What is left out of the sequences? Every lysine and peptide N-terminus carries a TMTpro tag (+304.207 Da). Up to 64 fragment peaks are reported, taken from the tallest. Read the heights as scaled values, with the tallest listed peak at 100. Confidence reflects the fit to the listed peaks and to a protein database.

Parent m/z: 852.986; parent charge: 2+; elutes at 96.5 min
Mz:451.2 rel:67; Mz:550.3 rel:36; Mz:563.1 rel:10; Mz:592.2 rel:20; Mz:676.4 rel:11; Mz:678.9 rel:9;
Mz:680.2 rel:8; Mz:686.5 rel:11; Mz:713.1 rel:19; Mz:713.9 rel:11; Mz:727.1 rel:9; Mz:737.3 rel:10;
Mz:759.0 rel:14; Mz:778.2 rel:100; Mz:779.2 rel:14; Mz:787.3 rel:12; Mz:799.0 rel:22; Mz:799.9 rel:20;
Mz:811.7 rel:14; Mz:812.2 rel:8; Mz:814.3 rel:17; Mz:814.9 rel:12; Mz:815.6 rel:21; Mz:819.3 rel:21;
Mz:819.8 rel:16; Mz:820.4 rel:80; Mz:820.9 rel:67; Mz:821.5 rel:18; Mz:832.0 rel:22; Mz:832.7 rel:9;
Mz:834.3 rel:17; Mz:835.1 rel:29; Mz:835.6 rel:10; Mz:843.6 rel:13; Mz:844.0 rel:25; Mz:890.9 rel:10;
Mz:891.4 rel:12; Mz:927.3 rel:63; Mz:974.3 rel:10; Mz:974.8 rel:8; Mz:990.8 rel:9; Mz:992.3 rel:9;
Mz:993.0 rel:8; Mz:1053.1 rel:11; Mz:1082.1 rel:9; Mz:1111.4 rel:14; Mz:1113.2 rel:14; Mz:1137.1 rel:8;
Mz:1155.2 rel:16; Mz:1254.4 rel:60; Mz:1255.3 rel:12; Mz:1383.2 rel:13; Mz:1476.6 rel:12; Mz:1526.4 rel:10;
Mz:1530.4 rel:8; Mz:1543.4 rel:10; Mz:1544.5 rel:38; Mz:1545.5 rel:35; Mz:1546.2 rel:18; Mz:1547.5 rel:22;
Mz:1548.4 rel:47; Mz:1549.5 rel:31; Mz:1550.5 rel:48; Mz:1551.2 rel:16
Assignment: TGEADLTYVK
Conf.: 0.99
Alternative assignments: nothing close
PTMs: only the fixed ones
Chemical formula: C64[13C]14H127N13[15N]4O24
Calculated mass: 1703.9591 Da
Share of listed intensity explained: 33%
Cleavages seen: 6 of 9
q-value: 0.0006
Measured neutral mass: 1703.957 Da
Order not shown by the fragments: T1-E3, A4-D5
Assigned peaks: 451.2 -> y1 | 550.3 -> y2 | 592.2 -> b3 | 713.1 -> y3 | 778.2 -> b5 | 779.2 -> b5+i | 814.3 -> y4 | 844.0 -> precursor-H2O^2 | 891.4 -> b6 | 927.3 -> y5 | 974.3 -> b7-H2O | 992.3 -> b7 | 1254.4 -> b9 | 1255.3 -> b9+i

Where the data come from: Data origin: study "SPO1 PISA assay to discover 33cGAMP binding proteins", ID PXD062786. Organism(s): Bacillus phage SPO1. Conditions of this sample: material: phage-infected cell lysate; extract: soluble protein after heat treatment (PISA); multiplexed conditions: buffer control, 3′3′-cGAMP 200 µM, 3′3′-cGG 200 µM; heat gradient 48–58 °C. The digest was prepared with trypsin. Acquisition details: instrument Orbitrap Eclipse, fragmentation CID. MS2 resolution: low (0.5 m/z tolerance).